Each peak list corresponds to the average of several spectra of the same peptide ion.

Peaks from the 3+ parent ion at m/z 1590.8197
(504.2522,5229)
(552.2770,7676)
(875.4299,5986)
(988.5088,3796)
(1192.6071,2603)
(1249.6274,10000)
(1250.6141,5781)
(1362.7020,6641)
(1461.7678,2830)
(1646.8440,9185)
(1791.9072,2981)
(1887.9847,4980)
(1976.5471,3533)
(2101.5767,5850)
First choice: QVQNVSYGTIVN[Deamidated]VRPVQIQGGDDSN[Deamidated]VIGAIGGAVLGGFLGNTVGGGTGR 0.55
Fragment matches:
- y(6), 504.2522
- b(5)-NH3, 552.2770
- y(10), 875.4299
- y(11), 988.5088
- y(13), 1192.6071
- y(14), 1249.6274
- y(14) isotope, 1250.6141
- y(15), 1362.7020
- y(16), 1461.7678
- y(19), 1646.8440
- y(22), 1887.9847
- y(42)++, 1976.5471
- y(44)++, 2101.5767

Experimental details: The biological source of the sample is Escherichia coli. Acquired with HCD fragmentation.